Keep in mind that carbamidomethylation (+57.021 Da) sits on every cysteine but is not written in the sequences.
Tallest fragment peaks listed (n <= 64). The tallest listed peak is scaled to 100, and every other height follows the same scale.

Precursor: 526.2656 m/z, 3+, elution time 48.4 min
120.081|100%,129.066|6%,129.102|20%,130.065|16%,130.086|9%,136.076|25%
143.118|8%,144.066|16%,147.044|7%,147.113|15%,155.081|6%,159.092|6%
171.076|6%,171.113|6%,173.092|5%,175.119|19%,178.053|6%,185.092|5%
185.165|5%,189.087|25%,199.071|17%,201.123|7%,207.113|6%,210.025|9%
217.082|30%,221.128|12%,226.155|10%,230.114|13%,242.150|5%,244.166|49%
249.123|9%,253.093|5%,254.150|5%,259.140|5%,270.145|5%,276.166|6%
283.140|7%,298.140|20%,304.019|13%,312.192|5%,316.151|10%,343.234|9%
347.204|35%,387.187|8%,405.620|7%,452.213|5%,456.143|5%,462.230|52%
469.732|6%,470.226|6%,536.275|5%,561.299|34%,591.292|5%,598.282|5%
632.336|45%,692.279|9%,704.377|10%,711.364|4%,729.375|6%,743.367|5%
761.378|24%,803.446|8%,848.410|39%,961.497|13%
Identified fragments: 143.118 is int(VA-CO); 155.081 is int(AT-H2O); 171.113 is int(VA); 173.092 is int(AT); 175.119 is y_1; 189.087 is a_2; 199.071 is b_2-H2O; 201.123 is int(TV); 217.082 is b_2; 230.114 is int(TQ); 242.150 is int(QL); 259.140 is y_2-NH3; 276.166 is y_2; 298.140 is b_3-H2O; 316.151 is b_3; 347.204 is y_3; 387.187 is b_4; 462.230 is y_4; 470.226 is b_5-H2O; 536.275 is y_10-H2O^2+; 561.299 is y_5; 598.282 is b_6-H2O; 632.336 is y_6; 711.364 is b_7-H2O; 729.375 is b_7; 743.367 is y_7-H2O; 761.378 is y_7; 848.410 is y_8; 961.497 is y_9
ID: DTVATQLSEAVDATR
How sure: 99%
Error: +0.6 ppm; Explained intensity: 51%; Cleavages seen: 12 of 14; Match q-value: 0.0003; Species: Homo sapiens; Order not shown by the fragments: D1-T2, T5-Q6

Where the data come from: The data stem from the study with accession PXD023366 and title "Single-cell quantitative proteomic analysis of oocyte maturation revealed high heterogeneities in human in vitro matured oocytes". The sample derives from Homo sapiens. Experimental condition: material: oocyte (single cell); time: metaphase II; treatment: in vivo maturation. The protein sample was treated with trypsin for digestion. Instrument and fragmentation method: Q Exactive HF, HCD.